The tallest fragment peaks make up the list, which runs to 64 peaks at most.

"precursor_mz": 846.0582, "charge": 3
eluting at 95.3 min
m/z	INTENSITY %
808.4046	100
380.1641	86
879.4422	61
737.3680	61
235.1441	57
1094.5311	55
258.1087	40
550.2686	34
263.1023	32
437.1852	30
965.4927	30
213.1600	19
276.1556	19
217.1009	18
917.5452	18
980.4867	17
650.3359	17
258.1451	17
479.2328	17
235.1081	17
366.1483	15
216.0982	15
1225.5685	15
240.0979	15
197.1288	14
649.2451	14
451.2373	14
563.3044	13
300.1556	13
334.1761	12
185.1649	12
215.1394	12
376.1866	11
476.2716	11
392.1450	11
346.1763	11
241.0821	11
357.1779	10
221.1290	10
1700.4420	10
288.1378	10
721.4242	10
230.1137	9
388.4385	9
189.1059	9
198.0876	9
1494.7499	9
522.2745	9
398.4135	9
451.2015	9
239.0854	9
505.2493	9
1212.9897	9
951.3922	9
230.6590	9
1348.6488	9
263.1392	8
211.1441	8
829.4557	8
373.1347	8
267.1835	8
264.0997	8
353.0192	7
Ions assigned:
ion	m/z
y2 +EK	276.1556
y4 +SL	476.2716
y5 +S	563.3044
y6 +S	650.3359
y7 +S	737.3680
y8 +A	808.4046
y9 +A	879.4422
y10 +T	980.4867
y11 +N	1094.5311
y12 +M	1225.5685
b2 +LC	217.1009
b3 +Y	380.1641
b4 +V	479.2328
b5 +A	550.2686
y2-H2O	258.1451
a2	189.1059
a4	451.2373
a5	522.2745
internal NT-H2O	198.0876
internal NT	216.0982
internal AAS	230.1137
internal DF-CO	235.1081
internal YV-CO	235.1441
internal EQ-H2O	240.0979
internal EQ	258.1087
internal DF	263.1023
internal YV	263.1392
internal ALD	300.1556
internal YVA	334.1761
internal CYV	366.1483
internal LDF	376.1866
internal DFE	392.1450
internal CYVA	437.1852
First choice: LCYVALDFEQEMNTAASSSSLEK
Certainty: 0.99
PTMs: none
Elemental formula: C108H170N26O40S2
Monoisotopic mass: 2535.1509 Da
Error: +0.7 ppm
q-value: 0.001
Stretches of unproven order: L1-C2, L6-E11, S20-L21, E22-K23

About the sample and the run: The protein sample was treated with trypsin for digestion. Data acquired on Q Exactive.